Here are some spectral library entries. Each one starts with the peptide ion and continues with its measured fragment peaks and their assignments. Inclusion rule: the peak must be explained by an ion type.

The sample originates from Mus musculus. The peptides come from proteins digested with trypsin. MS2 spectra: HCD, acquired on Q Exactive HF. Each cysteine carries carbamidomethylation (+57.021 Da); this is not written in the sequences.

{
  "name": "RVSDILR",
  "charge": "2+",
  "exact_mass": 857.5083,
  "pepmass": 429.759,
  "mz": [175.118, 458.235, 158.092, 271.175, 401.284, 571.319, 603.342, 421.246, 441.206, 288.202, 702.405, 684.395, 157.108, 554.295],
  "int": [100, 39, 23, 23, 21, 17, 12, 12, 12, 9, 8, 5, 4, 4],
  "assignment": ["y1", "b4", "y1-NH3", "y2-NH3", "y3", "b5", "y5", "precursor-NH3²⁺", "b4-NH3", "y2", "y6", "b6", "y1-H2O", "b5-NH3"]
}
ID confidence: 95%

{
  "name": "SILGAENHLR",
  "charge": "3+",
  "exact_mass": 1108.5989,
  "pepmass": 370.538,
  "mz": [173.128, 796.404, 175.118, 539.303, 171.112, 668.344, 201.123, 288.202, 398.705, 425.261, 739.381, 129.066, 143.117, 325.670, 522.278, 779.378, 651.320, 173.093, 334.676, 252.108, 270.154, 158.092, 650.336, 251.149, 242.149, 201.086, 455.249, 408.233, 390.194, 258.108, 213.134, 261.640, 271.176, 722.357, 183.112],
  "int": [100, 28, 22, 17, 15, 13, 13, 12, 12, 11, 9, 8, 6, 5, 5, 4, 4, 4, 3, 3, 3, 3, 3, 3, 3, 2, 2, 2, 2, 2, 2, 2, 1, 1, 1],
  "assignment": ["a2", "y7", "y1", "y4", "internal LG", "y5", "b2", "y2", "y7²⁺", "y3", "y6", "internal GA", "internal LG-CO", "y5-H2O²⁺", "y4-NH3", "y7-NH3", "y5-NH3", "internal AE-CO", "y5²⁺", "internal NH", "y4²⁺", "y1-NH3", "y5-H2O", "internal HL", "internal LGA", "internal AE", "y8²⁺", "y3-NH3", "y7-NH3²⁺", "internal GAE", "y3²⁺", "y4-NH3²⁺", "y2-NH3", "y6-NH3", "b2-H2O"]
}
ID confidence: 99%